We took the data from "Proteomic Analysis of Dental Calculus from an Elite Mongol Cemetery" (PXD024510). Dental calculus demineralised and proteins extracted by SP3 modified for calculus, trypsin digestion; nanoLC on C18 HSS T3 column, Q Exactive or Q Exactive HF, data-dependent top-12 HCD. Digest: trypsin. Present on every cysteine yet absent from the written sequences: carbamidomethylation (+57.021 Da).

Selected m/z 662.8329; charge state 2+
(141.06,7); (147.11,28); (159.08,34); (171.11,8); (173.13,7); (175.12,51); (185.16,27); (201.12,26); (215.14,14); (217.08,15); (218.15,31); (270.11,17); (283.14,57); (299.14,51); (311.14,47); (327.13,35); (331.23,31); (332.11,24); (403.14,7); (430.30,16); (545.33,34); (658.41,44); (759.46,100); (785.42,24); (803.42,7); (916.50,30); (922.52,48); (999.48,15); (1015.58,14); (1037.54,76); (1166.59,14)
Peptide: ASEN(+0.98)YTLDVLAK
How sure: 99%
Alternatives: none in contention
Mods: deamidation on N4 | Calculated mass: 1323.6558 Da | Explained intensity: 60% | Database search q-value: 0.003 | Measured neutral mass: 1323.651 Da
Assignments:
- y1, 147.11
- y2, 218.15
- y3, 331.23
- y4, 430.30
- y5, 545.33
- y6, 658.41
- y7, 759.46
- y8, 922.52
- y9, 1037.54
- y10, 1166.59
- b2, 159.08
- b4, 403.14
- y2-NH3, 201.12
- b2-H2O, 141.06
- b3-H2O, 270.11
- internal-TL, 215.14
- internal-SE, 217.08
- internal-SEN(+0.98), 332.11